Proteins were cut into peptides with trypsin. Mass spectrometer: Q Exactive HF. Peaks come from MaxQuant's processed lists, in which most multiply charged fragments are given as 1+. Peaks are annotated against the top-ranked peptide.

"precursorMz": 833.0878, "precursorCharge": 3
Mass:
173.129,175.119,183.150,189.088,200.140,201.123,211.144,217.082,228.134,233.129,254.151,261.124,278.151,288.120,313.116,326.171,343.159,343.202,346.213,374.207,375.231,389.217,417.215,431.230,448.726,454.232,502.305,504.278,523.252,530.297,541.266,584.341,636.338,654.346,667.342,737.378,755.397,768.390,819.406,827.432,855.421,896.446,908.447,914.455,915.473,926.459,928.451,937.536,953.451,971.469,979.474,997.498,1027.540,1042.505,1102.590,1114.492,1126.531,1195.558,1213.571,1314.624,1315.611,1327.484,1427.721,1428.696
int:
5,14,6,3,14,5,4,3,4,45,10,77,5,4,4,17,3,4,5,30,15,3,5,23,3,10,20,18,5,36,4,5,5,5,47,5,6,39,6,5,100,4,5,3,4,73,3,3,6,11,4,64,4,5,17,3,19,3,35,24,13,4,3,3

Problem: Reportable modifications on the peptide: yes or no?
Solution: The answer is no.

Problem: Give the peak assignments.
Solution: internal SL-CO (173.129); y1 (175.119); internal IP-CO (183.150); internal TS (189.088); internal SL (201.123); internal IP (211.144); internal SE (217.082); internal PY-CO (233.129); b3 (254.151); internal PY (261.124); internal SEA (288.120); internal PID (326.171); internal PYI (374.207); y3 (375.231); a4 (389.217); b4 (417.215); internal PIDQ (454.232); a5 (502.305); y4 (504.278); b5 (530.297); internal PIDQS (541.266); internal PYIPI (584.341); internal PIDQSL (654.346); y5 (667.342); y6 (768.390); y7 (855.421); y8-H2O (908.447); y8 (926.459); y9 (997.498); y10 (1126.531); y11-H2O (1195.558); y11 (1213.571); y12 (1314.624)

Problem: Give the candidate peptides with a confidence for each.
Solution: GVPYIPIDQSLTSEAASTYESIR
Confidence: 0.99
Runners-up: none

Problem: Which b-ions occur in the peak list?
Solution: b3, b4 and b5.